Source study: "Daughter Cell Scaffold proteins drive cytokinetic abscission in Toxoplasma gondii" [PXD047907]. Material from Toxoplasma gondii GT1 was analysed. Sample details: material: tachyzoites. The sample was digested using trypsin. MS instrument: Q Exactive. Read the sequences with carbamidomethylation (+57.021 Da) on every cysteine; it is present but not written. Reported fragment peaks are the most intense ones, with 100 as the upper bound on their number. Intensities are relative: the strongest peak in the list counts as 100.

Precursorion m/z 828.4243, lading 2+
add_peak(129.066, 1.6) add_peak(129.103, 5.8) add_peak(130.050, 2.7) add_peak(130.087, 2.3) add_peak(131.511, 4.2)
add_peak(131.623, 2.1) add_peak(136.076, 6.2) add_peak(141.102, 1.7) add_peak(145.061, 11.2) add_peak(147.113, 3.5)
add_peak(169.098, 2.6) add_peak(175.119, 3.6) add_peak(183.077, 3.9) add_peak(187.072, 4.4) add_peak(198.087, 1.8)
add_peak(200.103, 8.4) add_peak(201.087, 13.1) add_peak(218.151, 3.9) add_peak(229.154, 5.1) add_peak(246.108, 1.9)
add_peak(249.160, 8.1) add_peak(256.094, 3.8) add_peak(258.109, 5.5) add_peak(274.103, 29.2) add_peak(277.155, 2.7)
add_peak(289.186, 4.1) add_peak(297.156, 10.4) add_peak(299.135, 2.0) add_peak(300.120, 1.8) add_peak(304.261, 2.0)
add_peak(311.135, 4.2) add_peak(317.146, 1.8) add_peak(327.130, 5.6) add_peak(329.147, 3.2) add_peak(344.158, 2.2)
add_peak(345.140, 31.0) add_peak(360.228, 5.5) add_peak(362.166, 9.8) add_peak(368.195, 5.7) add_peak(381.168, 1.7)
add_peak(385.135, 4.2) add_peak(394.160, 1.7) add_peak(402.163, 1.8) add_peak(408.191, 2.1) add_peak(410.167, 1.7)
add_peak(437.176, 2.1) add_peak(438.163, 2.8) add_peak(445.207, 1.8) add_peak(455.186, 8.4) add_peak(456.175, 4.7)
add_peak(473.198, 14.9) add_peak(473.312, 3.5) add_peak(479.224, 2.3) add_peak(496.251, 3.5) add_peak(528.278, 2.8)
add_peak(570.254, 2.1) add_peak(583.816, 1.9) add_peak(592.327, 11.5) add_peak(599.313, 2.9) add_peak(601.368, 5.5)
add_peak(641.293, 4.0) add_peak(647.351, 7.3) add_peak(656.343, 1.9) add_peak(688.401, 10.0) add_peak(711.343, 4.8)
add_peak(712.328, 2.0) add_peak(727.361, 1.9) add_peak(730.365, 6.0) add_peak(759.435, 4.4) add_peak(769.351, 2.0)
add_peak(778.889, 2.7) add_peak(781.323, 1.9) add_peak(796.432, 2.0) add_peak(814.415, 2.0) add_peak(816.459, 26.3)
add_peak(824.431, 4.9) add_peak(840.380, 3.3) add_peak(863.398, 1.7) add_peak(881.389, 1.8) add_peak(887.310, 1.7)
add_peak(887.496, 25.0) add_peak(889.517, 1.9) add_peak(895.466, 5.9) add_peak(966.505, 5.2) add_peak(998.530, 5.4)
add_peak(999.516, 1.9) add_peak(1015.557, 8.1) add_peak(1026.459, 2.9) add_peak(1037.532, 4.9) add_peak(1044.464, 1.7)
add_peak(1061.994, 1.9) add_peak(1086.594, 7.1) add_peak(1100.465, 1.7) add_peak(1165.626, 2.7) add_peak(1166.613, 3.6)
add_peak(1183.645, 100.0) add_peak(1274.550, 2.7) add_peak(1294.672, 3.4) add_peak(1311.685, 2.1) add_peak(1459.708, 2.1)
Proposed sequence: SGEAQPAQAGASGALAAAK (99%)
Modifications: none; Chemical formula: C68H114N22O26; Intensity explained: 75%; Bonds covered: 16 of 18; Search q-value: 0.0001; Source protein: Uncharacterized protein (TGGT1_300180, S7UGK1); Order taken from the database: S1-G2, G13-A14
Ion assignments: 129.07 is internal AG | 129.10 is y1-H2O | 130.09 is y1-NH3 | 141.10 is internal PA-CO | 145.06 is b2 | 147.11 is y1 | 169.10 is internal PA | 183.08 is internal EA-H2O | 187.07 is internal GE | 200.10 is internal AQ | 201.09 is internal EA | 218.15 is y2 | 246.11 is a3 | 256.09 is b3-H2O | 258.11 is internal GEA | 274.10 is b3 | 289.19 is y3 | 297.16 is internal AQP | 311.14 is internal EAQ-H2O | 317.15 is a4 | 327.13 is b4-H2O | 329.15 is internal EAQ | 345.14 is b4 | 360.23 is y4 | 368.20 is internal AQPA | 445.21 is a5 | 455.19 is b5-H2O | 456.18 is b5-NH3 | 473.20 is b5 | 473.31 is y5 | 496.25 is internal PAQAGA | 570.25 is b6 | 583.82 is y14-NH3^2 | 592.33 is y14^2 | 601.37 is y7 | 641.29 is b7 | 647.35 is y15-H2O^2 | 688.40 is y8 | 759.44 is y9 | 769.35 is b8 | 816.46 is y10 | 840.38 is b9 | 887.50 is y11 | 998.53 is y12-NH3 | 1015.56 is y12 | 1086.59 is y13 | 1165.63 is y14-H2O | 1166.61 is y14-NH3 | 1183.65 is y14 | 1294.67 is y15-NH3